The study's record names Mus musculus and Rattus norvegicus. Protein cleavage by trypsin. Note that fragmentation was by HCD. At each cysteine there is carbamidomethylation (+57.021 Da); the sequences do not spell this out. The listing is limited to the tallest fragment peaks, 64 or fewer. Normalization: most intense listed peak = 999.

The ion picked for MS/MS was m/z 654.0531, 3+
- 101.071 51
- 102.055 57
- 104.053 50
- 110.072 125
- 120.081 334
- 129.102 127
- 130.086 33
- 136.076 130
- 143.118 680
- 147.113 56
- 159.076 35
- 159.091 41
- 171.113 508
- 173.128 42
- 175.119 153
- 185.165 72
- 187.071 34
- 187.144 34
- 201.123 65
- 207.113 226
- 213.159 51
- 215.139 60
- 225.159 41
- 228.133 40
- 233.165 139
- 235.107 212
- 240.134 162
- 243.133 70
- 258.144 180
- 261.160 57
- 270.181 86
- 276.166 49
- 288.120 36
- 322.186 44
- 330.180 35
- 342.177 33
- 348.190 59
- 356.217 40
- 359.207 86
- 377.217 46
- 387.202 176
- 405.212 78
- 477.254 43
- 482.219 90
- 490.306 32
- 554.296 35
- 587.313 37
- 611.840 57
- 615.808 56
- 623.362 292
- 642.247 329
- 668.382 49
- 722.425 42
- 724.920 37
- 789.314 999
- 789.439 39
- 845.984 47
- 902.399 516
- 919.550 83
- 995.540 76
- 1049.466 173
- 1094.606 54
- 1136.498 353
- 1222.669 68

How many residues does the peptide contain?
19 residues long.

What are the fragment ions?
143.118,a2
171.113,b2
623.362,y6
129.102,y1-H2O
110.072,Imm-H
270.181,b3
995.540,y9
1222.669,y12
102.055,Imm-E
611.840,y12^2
147.113,y1
1094.606,y10
668.382,y13^2
845.984,y16^2
477.254,PGGHK internal
722.425,y7
356.217,LEI internal
228.133,GAV internal
789.439,y15^2
724.920,y14^2
130.086,y1-NH3

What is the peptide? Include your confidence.
  VAVLEILGAVCLVPGGHKK	99%
Probable second peptide in the scan: GISFIFCCFR [z=2] - y1 175.119, b3 258.144, y2 322.186, b4 405.212, y3 482.219, y4 642.247, y5 789.314, y6 902.399, y7 1049.466, y8 1136.498